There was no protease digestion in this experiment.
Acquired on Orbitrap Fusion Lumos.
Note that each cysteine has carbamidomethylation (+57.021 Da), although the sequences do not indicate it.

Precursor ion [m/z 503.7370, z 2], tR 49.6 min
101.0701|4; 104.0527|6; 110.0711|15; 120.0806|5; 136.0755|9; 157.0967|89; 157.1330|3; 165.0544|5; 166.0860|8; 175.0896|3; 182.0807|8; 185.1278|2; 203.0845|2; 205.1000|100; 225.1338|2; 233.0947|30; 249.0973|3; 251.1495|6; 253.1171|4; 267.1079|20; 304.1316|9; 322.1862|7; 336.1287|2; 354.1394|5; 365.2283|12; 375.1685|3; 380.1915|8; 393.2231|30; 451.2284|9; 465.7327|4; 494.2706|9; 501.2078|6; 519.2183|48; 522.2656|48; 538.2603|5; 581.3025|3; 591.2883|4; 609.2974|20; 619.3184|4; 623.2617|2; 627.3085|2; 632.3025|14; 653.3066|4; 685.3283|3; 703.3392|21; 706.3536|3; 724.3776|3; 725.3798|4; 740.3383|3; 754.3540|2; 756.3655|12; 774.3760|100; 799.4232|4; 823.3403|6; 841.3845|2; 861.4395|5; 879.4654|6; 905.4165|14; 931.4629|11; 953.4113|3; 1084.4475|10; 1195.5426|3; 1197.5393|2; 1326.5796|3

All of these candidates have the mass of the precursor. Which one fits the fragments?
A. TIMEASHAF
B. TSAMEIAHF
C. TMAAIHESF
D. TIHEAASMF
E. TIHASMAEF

C = TMAAIHESF.

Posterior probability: 0.99
Annotation: y7 = 774.3760, a2 = 205.1000, y4 = 519.2183, AAIH internal = 393.2231, b2 = 233.0947, y6 = 703.3392, HE internal = 267.1079, immonium H = 110.0711, y5 = 632.3025, y8 = 905.4165, y7-H2O = 756.3655, b3 = 304.1316, AIHE internal = 451.2284, y1 = 166.0860, IHE internal = 380.1915, AIH internal = 322.1862, y4-H2O = 501.2078, immonium M = 104.0527, IH internal = 251.1495, immonium F = 120.0806, HES internal = 354.1394, y2 = 253.1171, AI-CO internal = 157.1330, HE-H2O internal = 249.0973, y6-H2O = 685.3283, MA-CO internal = 175.0896, b4 = 375.1685, MA internal = 203.0845, b7 = 754.3540, AI internal = 185.1278, b8 = 841.3845, HES-H2O internal = 336.1287